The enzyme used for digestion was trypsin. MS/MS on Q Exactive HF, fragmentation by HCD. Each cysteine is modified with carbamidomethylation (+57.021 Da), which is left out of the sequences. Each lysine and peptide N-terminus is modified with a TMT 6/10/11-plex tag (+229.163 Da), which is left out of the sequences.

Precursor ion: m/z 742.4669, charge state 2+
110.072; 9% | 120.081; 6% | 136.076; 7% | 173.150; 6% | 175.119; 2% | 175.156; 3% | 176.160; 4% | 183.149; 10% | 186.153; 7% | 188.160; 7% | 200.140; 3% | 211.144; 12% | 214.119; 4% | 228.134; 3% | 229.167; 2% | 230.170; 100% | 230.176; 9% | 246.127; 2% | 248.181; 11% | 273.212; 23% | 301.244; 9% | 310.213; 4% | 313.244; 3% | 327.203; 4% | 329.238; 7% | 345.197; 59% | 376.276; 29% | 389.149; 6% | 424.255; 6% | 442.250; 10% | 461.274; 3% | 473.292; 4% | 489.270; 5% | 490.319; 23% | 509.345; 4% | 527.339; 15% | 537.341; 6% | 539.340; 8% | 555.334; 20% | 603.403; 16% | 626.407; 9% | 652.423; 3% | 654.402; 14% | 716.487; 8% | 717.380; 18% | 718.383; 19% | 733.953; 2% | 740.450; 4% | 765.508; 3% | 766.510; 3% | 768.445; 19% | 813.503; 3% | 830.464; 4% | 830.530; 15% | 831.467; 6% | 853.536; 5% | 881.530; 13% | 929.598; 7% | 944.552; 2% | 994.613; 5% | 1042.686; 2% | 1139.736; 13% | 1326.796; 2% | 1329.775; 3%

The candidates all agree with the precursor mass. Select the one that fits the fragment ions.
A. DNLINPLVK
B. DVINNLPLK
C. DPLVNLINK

Best fit: C

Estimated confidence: 0.99
Peak identities: 183.149 [int. PL-CO], 200.140 [int. NL-CO], 211.144 [int. PL], 214.119 [int. VN], 228.134 [int. NL], 230.170 [intact tag], 310.213 [int. PLV], 327.203 [int. LVN], 345.197 [b1], 376.276 [y1], 424.255 [int. PLVN], 442.250 [b2], 473.292 [y2-NH3], 490.319 [y2], 527.339 [a3], 537.341 [int. PLVNL], 555.334 [b3], 603.403 [y3], 626.407 [a4], 654.402 [b4], 716.487 [y4], 733.953 [parent-NH3++], 740.450 [a5], 768.445 [b5], 813.503 [y5-NH3], 830.530 [y5], 853.536 [a6], 881.530 [b6], 929.598 [y6], 994.613 [b7], 1042.686 [y7], 1139.736 [y8]